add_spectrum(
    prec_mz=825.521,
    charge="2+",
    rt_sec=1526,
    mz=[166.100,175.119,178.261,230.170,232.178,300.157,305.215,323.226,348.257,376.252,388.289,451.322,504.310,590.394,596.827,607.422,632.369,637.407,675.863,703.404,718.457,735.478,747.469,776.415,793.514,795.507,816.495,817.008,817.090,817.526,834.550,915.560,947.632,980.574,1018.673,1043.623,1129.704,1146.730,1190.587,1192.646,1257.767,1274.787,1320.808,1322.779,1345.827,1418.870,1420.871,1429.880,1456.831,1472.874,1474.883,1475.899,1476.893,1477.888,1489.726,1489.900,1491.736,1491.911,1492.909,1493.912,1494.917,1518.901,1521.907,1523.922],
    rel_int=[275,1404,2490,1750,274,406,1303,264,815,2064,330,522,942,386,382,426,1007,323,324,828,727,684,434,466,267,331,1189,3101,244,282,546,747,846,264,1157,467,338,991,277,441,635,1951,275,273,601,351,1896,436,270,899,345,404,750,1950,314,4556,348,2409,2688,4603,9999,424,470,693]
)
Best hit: [+304.2071]-AQQALVQK[+304.2071]R (confidence 99%)
Mods: a TMTpro tag on the N-terminus and a TMTpro tag on K8 | Formula: C60[13C]14H130N18[15N]4O19 | Matched intensity: 34% | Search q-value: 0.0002 | From protein: ATP synthase peripheral stalk subunit b, mitochondrial (Atp5pb, Q9CQQ7) | Protein's organism: Mus musculus | Order not fixed by the main ion series: none
Identified fragments: 175.119 -> y1; 305.215 -> tag ion; 348.257 -> a1; 376.252 -> b1; 504.310 -> b2; 590.394 -> y2-NH3; 607.422 -> y2; 632.369 -> b3; 703.404 -> b4; 718.457 -> y3-NH3; 735.478 -> y3; 816.495 -> b5; 817.008 -> precursor-NH3^2; 817.526 -> y4-NH3; 834.550 -> y4; 915.560 -> b6; 947.632 -> y5; 1018.673 -> y6; 1043.623 -> b7; 1129.704 -> y7-NH3; 1146.730 -> y7; 1257.767 -> y8-NH3; 1274.787 -> y8

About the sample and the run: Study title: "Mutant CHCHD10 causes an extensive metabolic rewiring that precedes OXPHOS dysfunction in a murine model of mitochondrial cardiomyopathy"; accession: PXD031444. Organism: Mus musculus. The sample: material: heart. The peptides result from digestion with trypsin. The measurements used Orbitrap Fusion Lumos as the mass spectrometer and HCD for fragmentation.